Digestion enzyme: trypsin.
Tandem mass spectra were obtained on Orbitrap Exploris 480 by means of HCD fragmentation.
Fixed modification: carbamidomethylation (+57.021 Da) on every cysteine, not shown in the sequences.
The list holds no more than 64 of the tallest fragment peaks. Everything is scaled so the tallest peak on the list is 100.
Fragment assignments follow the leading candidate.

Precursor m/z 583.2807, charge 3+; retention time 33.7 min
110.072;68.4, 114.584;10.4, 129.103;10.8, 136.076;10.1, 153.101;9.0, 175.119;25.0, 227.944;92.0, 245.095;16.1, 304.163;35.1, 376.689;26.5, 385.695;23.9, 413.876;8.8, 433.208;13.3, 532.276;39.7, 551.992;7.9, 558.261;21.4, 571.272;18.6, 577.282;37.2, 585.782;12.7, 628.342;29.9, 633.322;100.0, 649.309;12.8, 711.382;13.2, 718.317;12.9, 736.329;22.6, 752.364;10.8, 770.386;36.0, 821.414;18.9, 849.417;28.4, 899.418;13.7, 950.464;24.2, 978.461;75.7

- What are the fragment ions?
  175.119 y1+
304.163 y2+
433.208 y3+
532.276 y4+
633.322 y5+
770.386 y6+
385.695 y6++
899.418 y7+
736.329 b6+
849.417 b7+
978.461 b8+
558.261 b9++
752.364 y6-H2O+
376.689 y6-H2O++
718.317 b6-H2O+
649.309 b11-H2O++
821.414 a7+
950.464 a8+
577.282 parent-H2O+++
110.072 imm H

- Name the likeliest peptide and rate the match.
  1. ERDFTSLEHTVEER (confidence 99%)

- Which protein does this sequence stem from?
  Cytoskeleton-associated protein 4 (Ckap4, A0AAX6P792, Heterocephalus glaber), residues 440 to 453 (not unique: other genes encoding it, 1).

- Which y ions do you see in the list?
  y1, y2, y3, y4, y5, y6 and y7.

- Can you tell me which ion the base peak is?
  m/z 633.322 corresponds to y5+, i.e. the last 5 residues (TVEER), charge 1+.

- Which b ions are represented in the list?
  b6, b7, b8 and b9.